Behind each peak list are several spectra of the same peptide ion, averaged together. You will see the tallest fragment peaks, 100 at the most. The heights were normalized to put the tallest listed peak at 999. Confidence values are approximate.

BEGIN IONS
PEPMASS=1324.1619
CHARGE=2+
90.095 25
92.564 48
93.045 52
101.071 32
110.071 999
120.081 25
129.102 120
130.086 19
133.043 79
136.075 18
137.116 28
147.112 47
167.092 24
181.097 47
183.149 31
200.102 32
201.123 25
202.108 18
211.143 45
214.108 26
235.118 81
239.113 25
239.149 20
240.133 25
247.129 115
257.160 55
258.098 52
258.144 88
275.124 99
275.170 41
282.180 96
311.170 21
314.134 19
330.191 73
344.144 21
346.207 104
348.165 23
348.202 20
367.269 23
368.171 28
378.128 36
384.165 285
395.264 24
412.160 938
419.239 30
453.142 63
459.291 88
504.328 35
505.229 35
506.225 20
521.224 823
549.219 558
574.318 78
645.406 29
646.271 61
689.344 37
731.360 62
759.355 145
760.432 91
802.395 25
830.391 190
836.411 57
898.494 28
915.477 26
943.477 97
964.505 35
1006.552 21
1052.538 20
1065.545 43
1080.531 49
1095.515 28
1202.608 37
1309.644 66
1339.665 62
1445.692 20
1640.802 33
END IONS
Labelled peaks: Q immonium (101.071) | H immonium (110.071) | F immonium (120.081) | y1-H2O (129.102) | y1-NH3 (130.086) | Y immonium (136.075) | y1 (147.112) | PL-CO internal (183.149) | AQ internal (200.102) | PL internal (211.143) | HP internal (235.118) | HT internal (239.113) | HH-CO internal (247.129) | y2-H2O (257.160) | y2-NH3 (258.144) | HH internal (275.124) | y2 (275.170) | PLA internal (282.180) | DDI internal (344.144) | y3 (346.207) | HPL internal (348.202) | FDD internal (378.128) | a3 (384.165) | PLAI internal (395.264) | b3 (412.160) | HPLA internal (419.239) | y4 (459.291) | KFDD internal (506.225) | a4 (521.224) | b4 (549.219) | y5 (574.318) | PLAIHL internal (645.406) | b5 (646.271) | y6 (689.344) | a6 (731.360) | b6 (759.355) | a7 (802.395) | b7 (830.391) | y7 (836.411) | a8 (915.477) | b8 (943.477) | y8 (964.505) | a9 (1052.538) | y9 (1065.545) | b9 (1080.531) | y10 (1202.608) | y11 (1339.665) | b12 (1445.692)
Proposed peptide: Q[Gln->pyro-Glu]YHHPLAIHLDHHTKFDDIAQK
Probability: 99%
Mods: cyclisation to pyroglutamate on Q1
Elemental formula: C121H175N35O33
Calculated mass: 2646.3092 Da
Bonds covered: 18 of 21
Source protein: D-tagatose-1,6-bisphosphate aldolase subunit GatY (gatY, P0C8J6)
Location: 72-93

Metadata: The sample was obtained from Escherichia coli. Precursor fragmentation: HCD.